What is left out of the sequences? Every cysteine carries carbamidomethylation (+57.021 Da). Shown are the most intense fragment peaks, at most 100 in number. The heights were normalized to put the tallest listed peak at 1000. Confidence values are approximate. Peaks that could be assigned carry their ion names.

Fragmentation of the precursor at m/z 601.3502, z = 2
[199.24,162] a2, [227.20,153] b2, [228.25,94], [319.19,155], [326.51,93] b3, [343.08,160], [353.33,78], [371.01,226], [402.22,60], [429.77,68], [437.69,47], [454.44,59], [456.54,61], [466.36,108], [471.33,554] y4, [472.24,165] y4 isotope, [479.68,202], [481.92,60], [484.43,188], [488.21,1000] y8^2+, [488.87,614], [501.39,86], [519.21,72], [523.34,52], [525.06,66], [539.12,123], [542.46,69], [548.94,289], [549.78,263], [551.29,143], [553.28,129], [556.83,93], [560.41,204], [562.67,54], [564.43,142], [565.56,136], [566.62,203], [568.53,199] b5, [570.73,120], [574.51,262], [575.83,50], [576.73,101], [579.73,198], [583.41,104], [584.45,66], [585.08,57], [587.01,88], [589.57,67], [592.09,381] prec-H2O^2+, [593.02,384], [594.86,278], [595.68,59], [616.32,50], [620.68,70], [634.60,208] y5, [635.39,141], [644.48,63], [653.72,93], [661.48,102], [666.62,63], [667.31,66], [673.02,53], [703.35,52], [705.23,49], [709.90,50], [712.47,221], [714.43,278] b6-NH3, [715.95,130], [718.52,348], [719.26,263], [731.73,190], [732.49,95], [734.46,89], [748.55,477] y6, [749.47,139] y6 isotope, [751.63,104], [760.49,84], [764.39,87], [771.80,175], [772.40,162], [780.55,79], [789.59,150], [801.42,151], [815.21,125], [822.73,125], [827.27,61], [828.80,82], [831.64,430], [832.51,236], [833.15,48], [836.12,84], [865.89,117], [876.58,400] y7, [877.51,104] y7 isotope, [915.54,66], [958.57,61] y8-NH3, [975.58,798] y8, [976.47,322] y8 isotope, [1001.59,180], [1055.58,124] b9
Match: LIVQNYPNLK
ID confidence: 0.99
Calculated monoisotopic mass: 1200.6867 Da
Share of listed intensity explained: 34%
Bonds covered: 6 of 9
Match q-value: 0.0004
Source protein: HTH tetR-type domain-containing protein (B2M23_20625, A0AAC9QXY5)
Position in protein: 70-79

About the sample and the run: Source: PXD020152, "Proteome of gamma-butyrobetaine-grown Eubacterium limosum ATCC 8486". Derived from Eubacterium limosum. The sample: strain: ATCC 8486; genome: CP019962.1; material: cells; treatment: gamma-butyrobetaine as growth substrate; dose: 50 mM; medium: defined anaerobic low salt medium. Proteolysis was carried out with trypsin. Mass spectrometer used: Orbitrap Fusion. Low-resolution MS/MS; allow 0.5 m/z on fragment masses.